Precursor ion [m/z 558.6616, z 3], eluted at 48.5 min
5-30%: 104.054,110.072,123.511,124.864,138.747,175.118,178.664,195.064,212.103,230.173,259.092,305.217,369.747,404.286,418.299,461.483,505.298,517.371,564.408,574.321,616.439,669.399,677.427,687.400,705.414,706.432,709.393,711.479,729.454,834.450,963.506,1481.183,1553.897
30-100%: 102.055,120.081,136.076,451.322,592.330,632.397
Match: (tmtpro)-AESLEEFIK(tmtpro) (confident)
Modifications: a TMTpro tag on the N-terminus and a TMTpro tag on K9; Chemical formula: C64[13C]14H126N12[15N]4O23; Share of listed intensity explained: 60%; Bonds covered: 7 of 8; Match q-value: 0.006; From protein: Laminin subunit alpha-2 (Lama2, Q60675); Precursor neutral mass: 1672.963 Da
What each peak is: 451.322 [y1] | 120.081 [imm F] | 592.330 [b3] | 102.055 [imm E] | 834.450 [b5] | 705.414 [b4] | 963.506 [b6] | 564.408 [y2] | 505.298 [b2] | 305.217 [whole tag] | 711.479 [y3] | 687.400 [b4-H2O] | 574.321 [b3-H2O] | 259.092 [int(EE)]

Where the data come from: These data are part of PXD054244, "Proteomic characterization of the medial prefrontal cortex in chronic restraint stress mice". This sample is of Mus musculus origin. Conditions of this sample: material: medial prefrontal cortex. Protein cleavage by trypsin. MS used: Orbitrap Fusion Lumos.